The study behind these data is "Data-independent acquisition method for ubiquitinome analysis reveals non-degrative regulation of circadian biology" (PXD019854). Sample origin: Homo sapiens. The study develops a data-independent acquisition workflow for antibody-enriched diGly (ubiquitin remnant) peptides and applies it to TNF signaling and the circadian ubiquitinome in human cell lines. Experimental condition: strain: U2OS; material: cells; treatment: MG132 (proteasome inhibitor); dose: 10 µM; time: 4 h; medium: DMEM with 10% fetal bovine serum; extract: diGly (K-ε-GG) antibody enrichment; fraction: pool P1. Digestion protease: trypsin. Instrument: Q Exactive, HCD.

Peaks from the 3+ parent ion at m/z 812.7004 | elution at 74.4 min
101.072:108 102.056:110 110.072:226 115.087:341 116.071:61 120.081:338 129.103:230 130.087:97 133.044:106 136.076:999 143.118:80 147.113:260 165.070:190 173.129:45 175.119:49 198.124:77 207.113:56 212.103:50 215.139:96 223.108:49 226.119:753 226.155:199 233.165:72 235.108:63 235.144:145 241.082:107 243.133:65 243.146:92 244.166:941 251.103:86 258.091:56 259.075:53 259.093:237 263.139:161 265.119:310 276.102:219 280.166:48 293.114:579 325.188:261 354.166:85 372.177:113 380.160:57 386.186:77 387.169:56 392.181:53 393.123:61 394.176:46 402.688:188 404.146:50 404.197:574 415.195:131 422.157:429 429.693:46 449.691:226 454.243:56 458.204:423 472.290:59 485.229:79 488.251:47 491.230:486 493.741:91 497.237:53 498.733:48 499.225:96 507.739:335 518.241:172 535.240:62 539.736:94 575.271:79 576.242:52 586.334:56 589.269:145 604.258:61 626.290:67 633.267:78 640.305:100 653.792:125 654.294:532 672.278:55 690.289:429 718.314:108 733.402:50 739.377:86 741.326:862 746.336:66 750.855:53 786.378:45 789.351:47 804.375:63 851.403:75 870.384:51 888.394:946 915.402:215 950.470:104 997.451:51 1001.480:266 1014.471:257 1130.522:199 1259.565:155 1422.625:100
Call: M(ox)QK(gg)GDPQVYEELFSYSC(cam)PK [99%]
Modified residues: oxidation on M1, a diglycine remnant of ubiquitin on K3 and carbamidomethylation on C17; Intensity explained: 85%; Cleavages seen: 16 of 18; Protein match: Eukaryotic translation initiation factor 3 subunit L (EIF3L, Q9Y262); Protein positions: 401-419; Taxon: Homo sapiens; Precursor neutral mass: 2435.079 Da; Order taken from the database: M1-Q2, G4-D5
Labelled peaks: {"136.076": "imm. Y", "888.394": "y7", "244.166": "y2", "741.326": "y6", "226.119": "int(PQ)", "293.114": "int(YE)", "404.197": "y3", "654.294": "y5", "491.230": "y4", "690.289": "b5", "422.157": "int(YEE)", "458.204": "b7²⁺", "120.081": "imm. F", "507.739": "b8²⁺", "265.119": "int(YE-CO)", "1001.480": "y8", "325.188": "int(PQV)", "147.113": "y1", "1014.471": "b8", "259.093": "int(EE)", "129.103": "y1-H2O", "449.691": "b7-NH3²⁺", "276.102": "b2", "915.402": "b7", "226.155": "y2-H2O", "1130.522": "y9", "518.241": "b3", "263.139": "int(VY)", "1259.565": "y10", "589.269": "b9²⁺", "235.144": "int(VY-CO)", "415.195": "int(K(gg)GD)", "653.792": "b10²⁺", "372.177": "int(EEL)", "102.056": "imm. E", "718.314": "b11²⁺", "101.072": "imm. Q", "241.082": "int(EE-H2O)", "133.044": "imm. C(cam)", "950.470": "b8-CH4SO", "1422.625": "y11", "130.087": "y1-NH3", "499.225": "b8-NH3²⁺", "215.139": "int(EL-CO)", "251.103": "int(SY)", "354.166": "int(EEL-H2O)", "386.186": "y3-H2O", "198.124": "int(PQ-CO)", "851.403": "b7-CH4SO", "626.290": "b5-CH4SO", "746.336": "int(PQVYEE)", "243.133": "int(EL)", "235.108": "int(FS)", "535.240": "int(YEEL)", "387.169": "y3-NH3", "258.091": "b2-H2O", "454.243": "b3-CH4SO", "207.113": "int(FS-CO)", "672.278": "b5-H2O", "259.075": "b2-NH3", "392.181": "int(VYE)", "997.451": "b8-NH3", "870.384": "y7-H2O", "404.146": "int(YEE-H2O)", "212.103": "b2-CH4SO", "223.108": "int(SY-CO)", "498.733": "b8-H2O²⁺", "488.251": "int(PQVY)", "394.176": "b6²⁺"}